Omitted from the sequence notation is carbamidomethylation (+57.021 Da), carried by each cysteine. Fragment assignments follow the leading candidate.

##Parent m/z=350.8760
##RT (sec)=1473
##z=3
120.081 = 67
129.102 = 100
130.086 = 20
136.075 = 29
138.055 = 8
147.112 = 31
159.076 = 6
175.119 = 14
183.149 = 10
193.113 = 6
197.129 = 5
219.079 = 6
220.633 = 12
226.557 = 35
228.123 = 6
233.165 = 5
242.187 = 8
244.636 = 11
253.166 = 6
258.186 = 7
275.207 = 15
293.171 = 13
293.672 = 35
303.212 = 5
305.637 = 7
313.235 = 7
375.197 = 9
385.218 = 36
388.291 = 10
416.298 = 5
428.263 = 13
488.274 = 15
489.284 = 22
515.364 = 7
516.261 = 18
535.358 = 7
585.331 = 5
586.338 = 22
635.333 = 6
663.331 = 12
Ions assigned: 147.112 is y1+ +K, 275.207 is y2+ +K, 388.291 is y3+ +L, 535.358 is y4+ +F, 385.218 is b3+ +IRD, 193.113 is b3++, 516.261 is b4+ +M, 663.331 is b5+ +F, 129.102 is y1-H2O+, 130.086 is y1-NH3+, 253.166 is b2-NH3+, 635.333 is a5+, 120.081 is immonium F
Candidate sequences:
1) IRDMFLKK [99%]
PTMs: none | Molecular formula: C48H83N13O11S | Precursor mass error: +0.6 ppm | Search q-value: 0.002 | Protein: Pyruvate synthase (CBS1_03525, A0ABX5QQZ5) | Position in protein: 160-167 | Observed mass: 1049.606 Da | Stretches of unproven order: I1-D3

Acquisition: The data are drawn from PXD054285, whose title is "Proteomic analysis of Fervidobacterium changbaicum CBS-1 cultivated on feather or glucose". The sample originates from Fervidobacterium changbaicum. Experimental condition: strain: CBS-1; genome: CP026721. Enzyme used for proteolysis: trypsin. Measurements were performed with Orbitrap Exploris 480 as the instrument.